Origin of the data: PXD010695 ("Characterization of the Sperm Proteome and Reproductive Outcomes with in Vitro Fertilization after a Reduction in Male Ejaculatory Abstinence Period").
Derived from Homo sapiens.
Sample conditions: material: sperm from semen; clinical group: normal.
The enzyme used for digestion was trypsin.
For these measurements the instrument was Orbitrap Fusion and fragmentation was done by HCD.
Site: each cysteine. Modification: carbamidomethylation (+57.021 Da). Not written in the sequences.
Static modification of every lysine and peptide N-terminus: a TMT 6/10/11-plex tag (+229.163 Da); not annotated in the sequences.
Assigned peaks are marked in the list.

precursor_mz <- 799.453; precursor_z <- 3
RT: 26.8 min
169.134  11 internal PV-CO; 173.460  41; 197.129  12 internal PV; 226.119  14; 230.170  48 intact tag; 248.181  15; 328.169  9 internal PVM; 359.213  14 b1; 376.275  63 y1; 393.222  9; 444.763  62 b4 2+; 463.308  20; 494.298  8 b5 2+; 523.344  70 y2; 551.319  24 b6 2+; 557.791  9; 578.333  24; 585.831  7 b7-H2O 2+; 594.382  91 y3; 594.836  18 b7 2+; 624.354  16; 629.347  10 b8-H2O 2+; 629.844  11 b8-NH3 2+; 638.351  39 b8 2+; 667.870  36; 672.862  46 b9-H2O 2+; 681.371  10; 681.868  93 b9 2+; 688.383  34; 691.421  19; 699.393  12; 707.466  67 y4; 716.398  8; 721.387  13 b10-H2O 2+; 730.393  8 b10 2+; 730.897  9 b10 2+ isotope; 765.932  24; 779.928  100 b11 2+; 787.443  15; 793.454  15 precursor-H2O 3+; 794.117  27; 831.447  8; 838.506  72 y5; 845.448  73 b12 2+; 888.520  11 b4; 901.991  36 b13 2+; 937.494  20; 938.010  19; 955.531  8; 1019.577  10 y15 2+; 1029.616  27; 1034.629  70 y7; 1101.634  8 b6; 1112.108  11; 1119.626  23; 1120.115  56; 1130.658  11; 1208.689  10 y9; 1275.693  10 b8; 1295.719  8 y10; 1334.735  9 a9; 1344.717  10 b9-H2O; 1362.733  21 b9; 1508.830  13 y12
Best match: EGKDVNSSSPVMLAFK 99%
Calculated mass: 2395.3390 Da
Matched intensity: 70%
Bonds covered: 13 of 15
Measured neutral mass: 2395.337 Da